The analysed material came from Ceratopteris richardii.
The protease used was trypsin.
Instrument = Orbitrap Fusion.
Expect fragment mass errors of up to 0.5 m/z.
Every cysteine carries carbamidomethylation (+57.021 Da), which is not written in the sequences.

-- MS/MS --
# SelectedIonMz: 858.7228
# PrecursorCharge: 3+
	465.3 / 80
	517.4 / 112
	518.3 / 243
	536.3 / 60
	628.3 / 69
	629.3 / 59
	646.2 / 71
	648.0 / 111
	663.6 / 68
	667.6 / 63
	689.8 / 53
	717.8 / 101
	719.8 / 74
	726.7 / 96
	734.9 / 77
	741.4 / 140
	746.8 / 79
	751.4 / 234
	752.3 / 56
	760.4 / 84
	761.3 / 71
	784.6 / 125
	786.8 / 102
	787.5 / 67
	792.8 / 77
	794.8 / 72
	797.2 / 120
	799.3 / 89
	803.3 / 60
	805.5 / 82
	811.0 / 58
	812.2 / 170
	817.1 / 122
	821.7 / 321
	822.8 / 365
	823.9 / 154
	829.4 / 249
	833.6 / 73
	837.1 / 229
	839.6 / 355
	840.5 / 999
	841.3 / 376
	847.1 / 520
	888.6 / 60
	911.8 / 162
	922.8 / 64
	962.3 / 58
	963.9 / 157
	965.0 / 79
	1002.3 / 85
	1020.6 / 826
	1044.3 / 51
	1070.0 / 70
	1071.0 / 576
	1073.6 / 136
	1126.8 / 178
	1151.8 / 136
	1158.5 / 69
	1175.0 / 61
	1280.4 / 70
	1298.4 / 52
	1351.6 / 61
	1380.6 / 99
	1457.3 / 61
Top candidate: SSFNVIDTSQGSGTGNTAMTYHNGK (90%)
Modifications: none | Calculated monoisotopic mass: 2573.1452 Da | Matched intensity: 25% | Bond coverage: 7 of 24 | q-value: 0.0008 | Protein's organism: Ceratopteris richardii | Residues the ladder does not order: S1-F3, D7-S9, Q10-S12, T14-K25
Assignments: 648.0 y12²⁺, 1351.6 y13, 812.2 y16²⁺, 963.9 y19²⁺, 1020.6 y20²⁺, 1070.0 y21²⁺, 1126.8 y22²⁺, 1280.4 b13, 847.1 y17-H2O²⁺, 517.4 b5-H2O, 518.3 b5-NH3